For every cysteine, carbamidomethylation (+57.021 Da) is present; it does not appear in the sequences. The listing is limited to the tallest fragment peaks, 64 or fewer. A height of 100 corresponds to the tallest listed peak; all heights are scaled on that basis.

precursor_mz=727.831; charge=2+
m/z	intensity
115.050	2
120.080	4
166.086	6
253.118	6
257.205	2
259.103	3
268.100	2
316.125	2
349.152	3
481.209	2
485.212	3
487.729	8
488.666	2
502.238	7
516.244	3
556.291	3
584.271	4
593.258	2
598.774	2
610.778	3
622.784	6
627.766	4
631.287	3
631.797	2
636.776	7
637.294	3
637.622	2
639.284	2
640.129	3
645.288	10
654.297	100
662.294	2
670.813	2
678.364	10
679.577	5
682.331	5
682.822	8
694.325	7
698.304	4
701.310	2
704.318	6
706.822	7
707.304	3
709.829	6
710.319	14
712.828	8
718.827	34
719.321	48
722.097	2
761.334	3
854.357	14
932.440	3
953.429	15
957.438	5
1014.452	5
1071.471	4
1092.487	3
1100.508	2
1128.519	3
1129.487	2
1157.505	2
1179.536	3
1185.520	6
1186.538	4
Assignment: GGGSSRVCGRGGGGSF, probability 0.99
Calculated monoisotopic mass: 1453.6481 Da; Intensity explained: 49%; Backbone bonds with an ion: 10 of 15; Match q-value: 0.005; Neutral mass: 1453.647 Da; Stretches of unproven order: G3-S4, S5-R6
Identified fragments: 115.05 = b2, 120.08 = F immonium, 166.09 = y1, 253.12 = y2, 259.10 = b4, 349.15 = y4-18, 481.21 = y6, 485.21 = b6-17, 487.73 = b10^2, 502.24 = b6, 516.24 = b11^2, 584.27 = b7-17, 593.26 = b14-17^2, 598.77 = y12^2, 636.78 = b15-17^2, 637.29 = y7, 645.29 = b15^2, 662.29 = y14-17^2, 670.81 = y14^2, 694.33 = y8, 718.83 = parent-18^2, 719.32 = parent-17^2, 761.33 = b8, 854.36 = y9, 953.43 = y10, 957.44 = b10-17, 1014.45 = b11-17, 1071.47 = b12-17, 1092.49 = y11-17, 1179.54 = y12-17, 1185.52 = b14-17

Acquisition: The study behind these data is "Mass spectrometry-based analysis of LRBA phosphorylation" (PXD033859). The biological material was derived from Mus musculus. Experimental condition: strain: HEK293T; extract: chymotrypsin digest. Digestion enzyme: chymotrypsin. The data come from Orbitrap Fusion Lumos.